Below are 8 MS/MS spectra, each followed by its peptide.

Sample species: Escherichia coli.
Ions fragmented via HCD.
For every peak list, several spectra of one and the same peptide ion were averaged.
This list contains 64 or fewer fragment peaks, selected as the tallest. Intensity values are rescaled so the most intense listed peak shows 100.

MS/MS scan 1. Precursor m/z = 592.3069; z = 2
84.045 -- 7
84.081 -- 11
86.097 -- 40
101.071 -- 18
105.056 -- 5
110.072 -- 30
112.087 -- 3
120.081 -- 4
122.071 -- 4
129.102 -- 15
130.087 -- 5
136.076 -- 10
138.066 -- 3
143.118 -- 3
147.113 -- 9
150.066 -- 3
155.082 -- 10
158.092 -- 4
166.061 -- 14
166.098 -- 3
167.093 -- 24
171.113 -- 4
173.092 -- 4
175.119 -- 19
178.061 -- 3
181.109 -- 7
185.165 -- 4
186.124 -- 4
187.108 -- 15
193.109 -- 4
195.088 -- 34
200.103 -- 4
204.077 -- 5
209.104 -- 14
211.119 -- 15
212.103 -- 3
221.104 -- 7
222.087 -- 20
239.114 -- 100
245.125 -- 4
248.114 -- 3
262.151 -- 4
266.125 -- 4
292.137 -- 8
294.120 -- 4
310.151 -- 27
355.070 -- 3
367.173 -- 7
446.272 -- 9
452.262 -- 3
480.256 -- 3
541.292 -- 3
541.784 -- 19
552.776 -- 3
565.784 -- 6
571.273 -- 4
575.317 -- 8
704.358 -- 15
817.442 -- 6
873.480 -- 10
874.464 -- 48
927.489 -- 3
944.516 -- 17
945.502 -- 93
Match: THAGIEQ(deam)AISR (0.99)
Chemical formula: C49H82N16O18; Intensity explained: 63%; Protein: Isocitrate lyase (aceA, P0A9G6); Order not fixed by the main ion series: A8-I9
Ions assigned: 175.12: y1, 262.15: y2, 446.27: y4, 575.32: y5, 704.36: y6, 817.44: y7, 874.46: y8, 945.50: y9, 541.78: y10²⁺, 239.11: b2, 310.15: b3, 367.17: b4, 480.26: b5, 158.09: y1-NH3, 245.13: y2-NH3, 927.49: y9-H2O, 221.10: b2-H2O, 211.12: a2, 452.26: a5, 143.12: internal-GI-CO, 171.11: internal-GI, 181.11: internal-HA-CO, 209.10: internal-HA, 266.13: internal-HAG, 84.05: E-H2O immonium, 86.10: L/I immonium, 110.07: H immonium, 112.09: R-NH3 immonium

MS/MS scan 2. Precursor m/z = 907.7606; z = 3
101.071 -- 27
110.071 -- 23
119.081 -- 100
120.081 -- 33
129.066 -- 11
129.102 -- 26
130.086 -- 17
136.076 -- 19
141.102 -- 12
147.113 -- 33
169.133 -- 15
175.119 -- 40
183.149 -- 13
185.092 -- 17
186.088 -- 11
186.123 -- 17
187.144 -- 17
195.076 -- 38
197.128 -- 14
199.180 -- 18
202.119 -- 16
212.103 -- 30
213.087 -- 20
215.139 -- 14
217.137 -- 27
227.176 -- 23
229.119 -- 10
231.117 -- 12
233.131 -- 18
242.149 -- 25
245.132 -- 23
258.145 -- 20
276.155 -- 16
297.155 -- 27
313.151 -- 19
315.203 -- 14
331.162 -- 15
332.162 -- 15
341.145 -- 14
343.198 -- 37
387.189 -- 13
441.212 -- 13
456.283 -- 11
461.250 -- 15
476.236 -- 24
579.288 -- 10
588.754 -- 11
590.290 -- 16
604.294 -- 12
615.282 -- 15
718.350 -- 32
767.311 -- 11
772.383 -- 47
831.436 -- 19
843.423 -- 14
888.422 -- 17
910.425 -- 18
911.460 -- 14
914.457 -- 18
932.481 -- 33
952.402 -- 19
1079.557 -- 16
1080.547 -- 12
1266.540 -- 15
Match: NQTGALIM(ox)IFDSADGAADAAPAQAEEK (0.90)
Chemical formula: C114H181N31O44S; Intensity explained: 23%; Order not fixed by the main ion series: N1-D18, P21-A22, A24-E25
Ions assigned: 147.11: y1, 276.16: y2, 476.24: y4, 604.29: y5, 772.38: y7, 843.42: y8, 914.46: y9, 129.10: y1-H2O, 130.09: y1-NH3, 258.15: y2-H2O, 387.19: y3-H2O, 101.07: Q immonium, 120.08: F immonium

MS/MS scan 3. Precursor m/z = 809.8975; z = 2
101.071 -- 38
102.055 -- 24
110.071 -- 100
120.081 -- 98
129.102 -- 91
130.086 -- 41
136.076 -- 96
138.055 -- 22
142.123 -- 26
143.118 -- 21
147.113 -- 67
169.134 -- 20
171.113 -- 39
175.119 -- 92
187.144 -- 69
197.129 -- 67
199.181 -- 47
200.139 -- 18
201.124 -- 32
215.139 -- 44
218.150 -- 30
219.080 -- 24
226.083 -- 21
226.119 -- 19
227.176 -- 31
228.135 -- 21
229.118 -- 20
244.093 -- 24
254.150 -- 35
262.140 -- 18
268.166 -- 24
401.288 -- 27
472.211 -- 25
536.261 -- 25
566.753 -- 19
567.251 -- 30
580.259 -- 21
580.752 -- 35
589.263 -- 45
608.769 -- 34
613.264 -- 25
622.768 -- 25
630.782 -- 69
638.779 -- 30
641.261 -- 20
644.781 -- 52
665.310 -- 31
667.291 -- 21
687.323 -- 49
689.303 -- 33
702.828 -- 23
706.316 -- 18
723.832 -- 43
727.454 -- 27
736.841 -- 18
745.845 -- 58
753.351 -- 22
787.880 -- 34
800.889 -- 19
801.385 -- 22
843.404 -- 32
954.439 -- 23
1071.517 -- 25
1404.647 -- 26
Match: LTGFEVEFAQQLAK plus a potassium ion in place of a proton (+37.956 Da), site not determined (0.90)
Protein: L-cystine-binding protein TcyJ (tcyJ, P0AEM9)
Ions assigned: 147.11: y1, 218.15: y2, 1071.52: y9, 536.26: y9²⁺, 1404.65: y12, 702.83: y12²⁺, 753.35: y13²⁺, 215.14: b2, 129.10: y1-H2O, 130.09: y1-NH3, 200.14: y2-H2O, 201.12: y2-NH3, 954.44: y8-H2O, 665.31: y11-H2O²⁺, 197.13: b2-H2O, 254.15: b3-H2O, 187.14: a2, 800.89: precursor-H2O²⁺, 801.39: precursor-NH3²⁺, 101.07: Q immonium, 102.06: E immonium, 120.08: F immonium

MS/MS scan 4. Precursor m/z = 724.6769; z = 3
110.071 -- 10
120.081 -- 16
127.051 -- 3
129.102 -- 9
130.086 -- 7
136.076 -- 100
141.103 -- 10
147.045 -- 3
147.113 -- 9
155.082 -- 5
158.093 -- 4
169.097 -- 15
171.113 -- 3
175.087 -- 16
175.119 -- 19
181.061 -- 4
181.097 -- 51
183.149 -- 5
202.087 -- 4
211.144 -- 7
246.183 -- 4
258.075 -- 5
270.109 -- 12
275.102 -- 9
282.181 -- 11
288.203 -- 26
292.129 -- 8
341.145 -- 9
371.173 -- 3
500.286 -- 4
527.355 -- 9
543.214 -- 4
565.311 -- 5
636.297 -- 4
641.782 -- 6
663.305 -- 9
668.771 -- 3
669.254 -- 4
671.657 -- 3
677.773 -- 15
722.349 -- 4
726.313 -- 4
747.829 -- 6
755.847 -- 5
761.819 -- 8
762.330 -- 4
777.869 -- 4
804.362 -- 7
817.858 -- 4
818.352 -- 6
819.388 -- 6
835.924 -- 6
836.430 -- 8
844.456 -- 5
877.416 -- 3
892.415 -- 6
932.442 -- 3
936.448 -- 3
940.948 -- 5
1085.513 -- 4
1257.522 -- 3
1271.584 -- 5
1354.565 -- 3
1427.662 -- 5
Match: YQPGDALGVWYQNDPALVK with a potassium ion in place of a proton (+37.956 Da); the site is not settled (0.90)
Protein: Sulfite reductase [NADPH] flavoprotein alpha-component (cysJ, P38038)
Ions assigned: 565.31: y5, 1085.51: y9, 1271.58: y10, 636.30: y10²⁺, 1427.66: y12, 892.42: y16²⁺, 940.95: y17²⁺, 292.13: b2, 663.31: y6-NH3, 932.44: y17-NH3²⁺, 275.10: b2-NH3, 371.17: b3-H2O, 543.21: b5-H2O, 270.11: internal-PGD, 282.18: internal-PAL, 341.15: internal-PGDA, 136.08: Y immonium

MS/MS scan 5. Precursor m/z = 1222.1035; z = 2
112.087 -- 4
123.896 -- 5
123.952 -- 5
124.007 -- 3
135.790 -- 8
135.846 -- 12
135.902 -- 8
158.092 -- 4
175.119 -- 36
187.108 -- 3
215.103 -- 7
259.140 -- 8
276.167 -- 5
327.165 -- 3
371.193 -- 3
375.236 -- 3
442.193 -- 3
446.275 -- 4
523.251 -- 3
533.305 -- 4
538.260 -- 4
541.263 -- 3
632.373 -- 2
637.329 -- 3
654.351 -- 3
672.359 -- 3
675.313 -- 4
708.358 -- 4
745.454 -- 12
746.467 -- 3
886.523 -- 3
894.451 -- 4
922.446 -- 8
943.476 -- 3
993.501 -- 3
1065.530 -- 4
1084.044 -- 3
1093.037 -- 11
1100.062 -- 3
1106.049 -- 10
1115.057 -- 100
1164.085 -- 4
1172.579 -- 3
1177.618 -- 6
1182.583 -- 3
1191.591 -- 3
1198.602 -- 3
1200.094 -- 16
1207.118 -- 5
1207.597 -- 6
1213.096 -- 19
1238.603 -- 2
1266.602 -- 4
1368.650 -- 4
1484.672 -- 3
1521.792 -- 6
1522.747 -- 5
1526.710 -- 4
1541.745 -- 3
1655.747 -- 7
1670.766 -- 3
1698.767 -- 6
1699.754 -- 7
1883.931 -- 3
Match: VDVGSTLVESAGETMAEIVSAVTR with a sodium ion in place of a proton (+21.982 Da); the site is not settled (0.99)
Protein: Methyl-accepting chemotaxis protein I (tsr, P02942)
Ions assigned: 175.12: y1, 276.17: y2, 375.24: y3, 446.28: y4, 533.31: y5, 632.37: y6, 745.45: y7, 1177.62: y11, 993.50: y19²⁺, 1065.53: y21²⁺, 1115.06: y22²⁺, 1172.58: y23²⁺, 215.10: b2, 371.19: b4, 672.36: b7, 1266.60: b13, 1698.77: b17, 158.09: y1-NH3, 259.14: y2-NH3, 1368.65: y13-NH3, 1526.71: y15-NH3, 1655.75: y16-NH3, 1106.05: y22-H2O²⁺, 541.26: b6-H2O, 654.35: b7-H2O, 187.11: a2, 1238.60: a13, 1670.77: a17, 1213.10: precursor-H2O²⁺, 112.09: R-NH3 immonium, 746.47: y7 isotope, 1699.75: b17 isotope

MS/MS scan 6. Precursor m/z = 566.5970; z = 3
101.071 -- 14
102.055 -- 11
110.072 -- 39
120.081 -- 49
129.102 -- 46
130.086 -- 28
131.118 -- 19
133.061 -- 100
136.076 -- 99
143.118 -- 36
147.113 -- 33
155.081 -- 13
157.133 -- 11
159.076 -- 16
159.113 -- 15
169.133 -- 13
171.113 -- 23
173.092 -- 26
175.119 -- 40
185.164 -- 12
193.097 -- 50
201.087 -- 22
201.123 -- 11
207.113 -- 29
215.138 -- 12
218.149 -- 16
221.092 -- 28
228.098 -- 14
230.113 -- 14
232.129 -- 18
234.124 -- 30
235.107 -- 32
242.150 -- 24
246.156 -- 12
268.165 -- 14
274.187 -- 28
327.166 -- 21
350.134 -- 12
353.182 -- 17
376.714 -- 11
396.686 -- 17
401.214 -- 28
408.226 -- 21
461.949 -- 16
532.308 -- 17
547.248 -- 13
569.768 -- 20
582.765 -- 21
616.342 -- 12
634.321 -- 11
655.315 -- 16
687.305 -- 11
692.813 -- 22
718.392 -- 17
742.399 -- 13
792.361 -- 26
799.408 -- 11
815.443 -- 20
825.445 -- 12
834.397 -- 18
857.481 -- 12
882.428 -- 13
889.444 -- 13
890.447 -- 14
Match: EAIGYADSVHDYV(ox)SR (0.99)
Chemical formula: C73H108N20O27; Intensity explained: 28%; Protein: Bacterioferritin (bfr, P0ABD3); Order not fixed by the main ion series: E1-A2, G4-Y5, D7-V9, D11-S14
Ions assigned: 175.12: y1, 655.32: y5, 792.36: y6, 396.69: y6²⁺, 547.25: y9²⁺, 582.77: y10²⁺, 692.81: y12²⁺, 201.09: b2, 353.18: b4-H2O, 102.06: a1, 173.09: a2, 242.15: internal-AIG, 350.13: internal-YAD, 110.07: H immonium, 136.08: Y immonium

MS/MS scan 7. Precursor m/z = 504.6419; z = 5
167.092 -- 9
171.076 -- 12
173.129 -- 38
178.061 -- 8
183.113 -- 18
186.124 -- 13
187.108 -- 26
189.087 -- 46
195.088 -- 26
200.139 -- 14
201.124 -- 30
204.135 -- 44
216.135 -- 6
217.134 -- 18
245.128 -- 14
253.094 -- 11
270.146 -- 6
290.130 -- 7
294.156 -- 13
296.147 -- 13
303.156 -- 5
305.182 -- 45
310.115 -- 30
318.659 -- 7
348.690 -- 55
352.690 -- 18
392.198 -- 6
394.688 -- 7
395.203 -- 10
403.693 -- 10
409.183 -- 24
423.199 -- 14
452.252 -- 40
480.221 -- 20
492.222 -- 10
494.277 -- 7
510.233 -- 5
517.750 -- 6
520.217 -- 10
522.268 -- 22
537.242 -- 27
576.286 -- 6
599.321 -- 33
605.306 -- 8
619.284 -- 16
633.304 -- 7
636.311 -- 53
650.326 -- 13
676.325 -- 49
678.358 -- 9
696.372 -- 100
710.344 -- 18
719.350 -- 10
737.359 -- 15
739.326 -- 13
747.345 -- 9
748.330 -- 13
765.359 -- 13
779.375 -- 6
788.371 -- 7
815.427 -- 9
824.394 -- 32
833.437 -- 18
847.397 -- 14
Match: STVGHDLNLDVC(cam)SKC(cam)HPFFTGK (0.90)
Chemical formula: C109H167N31O34S2; Intensity explained: 67%; Protein: Large ribosomal subunit protein bL31 (rpmE, P0A7M9); Order not fixed by the main ion series: S1-T2, V3-L7, L9-V11, C12-C15, G21-K22
Ions assigned: 204.14: y2, 305.18: y3, 452.25: y4, 599.32: y5, 696.37: y6, 348.69: y6²⁺, 833.44: y7, 189.09: b2, 710.34: b7, 824.39: b8, 576.29: b11²⁺, 186.12: y2-H2O, 187.11: y2-NH3, 678.36: y6-H2O, 815.43: y7-H2O, 171.08: b2-H2O, 270.15: b3-H2O, 290.13: b6-H2O²⁺, 403.69: b8-H2O²⁺, 517.75: b10-H2O²⁺, 167.09: internal-GH-CO, 173.13: internal-TV-CO, 183.11: internal-TV-H2O, 195.09: internal-GH, 201.12: internal-TV, 216.14: internal-SK, 217.13: internal-PF-CO, 245.13: internal-PF, 253.09: internal-HD, 294.16: internal-VGH, 310.12: internal-GHD, 392.20: internal-PFF, 395.20: internal-TVGH, 409.18: internal-VGHD, 423.20: internal-GHDL, 480.22: internal-HDLN

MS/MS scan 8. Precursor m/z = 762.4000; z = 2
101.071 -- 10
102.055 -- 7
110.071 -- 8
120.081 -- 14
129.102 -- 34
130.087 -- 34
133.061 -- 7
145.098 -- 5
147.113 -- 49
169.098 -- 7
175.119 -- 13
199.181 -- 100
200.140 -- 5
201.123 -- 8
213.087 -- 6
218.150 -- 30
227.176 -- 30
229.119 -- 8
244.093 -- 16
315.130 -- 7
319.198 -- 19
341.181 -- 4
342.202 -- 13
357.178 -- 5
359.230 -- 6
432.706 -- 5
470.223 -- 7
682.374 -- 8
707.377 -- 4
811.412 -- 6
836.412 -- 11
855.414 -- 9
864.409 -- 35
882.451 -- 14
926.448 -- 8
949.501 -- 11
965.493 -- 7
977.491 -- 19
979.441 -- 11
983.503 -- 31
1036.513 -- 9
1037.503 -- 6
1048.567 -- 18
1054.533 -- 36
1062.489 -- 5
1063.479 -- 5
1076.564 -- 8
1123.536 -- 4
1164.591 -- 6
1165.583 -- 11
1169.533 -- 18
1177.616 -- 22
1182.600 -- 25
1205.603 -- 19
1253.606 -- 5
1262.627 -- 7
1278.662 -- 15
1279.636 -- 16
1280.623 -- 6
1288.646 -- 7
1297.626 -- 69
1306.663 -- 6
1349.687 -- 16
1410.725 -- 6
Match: LIDQATAEIVETAK with a sodium ion in place of a proton (+21.982 Da); the site is not settled (0.99)
Protein: Small ribosomal subunit protein uS10 (rpsJ, P0A7R5)
Ions assigned: 147.11: y1, 218.15: y2, 319.20: y3, 470.22: y4, 682.37: y6, 811.41: y7, 882.45: y8, 983.50: y9, 1054.53: y10, 1182.60: y11, 1297.63: y12, 227.18: b2, 342.20: b3, 1205.60: b11, 1306.66: b12, 129.10: y1-H2O, 130.09: y1-NH3, 200.14: y2-H2O, 201.12: y2-NH3, 965.49: y9-H2O, 1164.59: y11-H2O, 1165.58: y11-NH3, 1288.65: b12-H2O, 199.18: a2, 1177.62: a11, 1278.66: a12, 229.12: internal-ID, 244.09: internal-DQ, 315.13: internal-DQA, 357.18: internal-IDQ, 101.07: Q immonium, 102.06: E immonium